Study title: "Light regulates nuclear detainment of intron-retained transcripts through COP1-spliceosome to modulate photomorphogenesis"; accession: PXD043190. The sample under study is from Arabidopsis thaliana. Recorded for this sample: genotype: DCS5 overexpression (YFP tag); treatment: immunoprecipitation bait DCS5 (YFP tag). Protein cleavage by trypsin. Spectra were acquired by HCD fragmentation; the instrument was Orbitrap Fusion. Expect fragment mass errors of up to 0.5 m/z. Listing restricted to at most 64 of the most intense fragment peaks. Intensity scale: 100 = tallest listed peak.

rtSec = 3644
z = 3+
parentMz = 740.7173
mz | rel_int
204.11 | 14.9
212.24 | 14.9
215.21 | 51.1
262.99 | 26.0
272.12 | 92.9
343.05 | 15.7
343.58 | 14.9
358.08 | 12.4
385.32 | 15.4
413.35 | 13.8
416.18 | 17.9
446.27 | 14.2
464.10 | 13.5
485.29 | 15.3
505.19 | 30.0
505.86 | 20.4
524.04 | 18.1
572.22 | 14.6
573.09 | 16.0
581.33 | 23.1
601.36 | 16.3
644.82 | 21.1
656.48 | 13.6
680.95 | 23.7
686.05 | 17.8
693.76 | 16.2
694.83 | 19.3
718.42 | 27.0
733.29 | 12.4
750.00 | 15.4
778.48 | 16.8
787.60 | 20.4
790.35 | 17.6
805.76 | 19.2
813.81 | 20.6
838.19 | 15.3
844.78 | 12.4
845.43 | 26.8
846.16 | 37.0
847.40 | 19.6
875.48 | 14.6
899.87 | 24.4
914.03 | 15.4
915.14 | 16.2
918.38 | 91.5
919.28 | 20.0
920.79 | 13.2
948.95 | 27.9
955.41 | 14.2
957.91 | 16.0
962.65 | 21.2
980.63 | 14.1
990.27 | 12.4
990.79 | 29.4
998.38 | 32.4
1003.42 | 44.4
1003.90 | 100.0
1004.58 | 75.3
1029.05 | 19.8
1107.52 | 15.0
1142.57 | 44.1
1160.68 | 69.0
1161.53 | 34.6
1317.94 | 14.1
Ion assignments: 204.11: y2; 215.21: b2; 272.12: b3; 385.32: b4; 505.19: y5; 601.36: y6-NH3; 694.83: y14++; 718.42: b7; 787.60: y16++; 790.35: y8; 918.38: y18++; 1003.90: y20++; 1160.68: y12; 1161.53: y12 isotope
Possible peptides:
1) TLGIFDADVKPSGETAISVDGK (confidence 99%)
Molecular formula: C97H158N24O35
Mass error: -0.9 ppm
Explained intensity: 37%
Backbone bonds with an ion: 10 of 21
Order taken from the database: T1-L2, F5-D6, V9-K10, P11-E14, T15-I17, S18-D20, G21-K22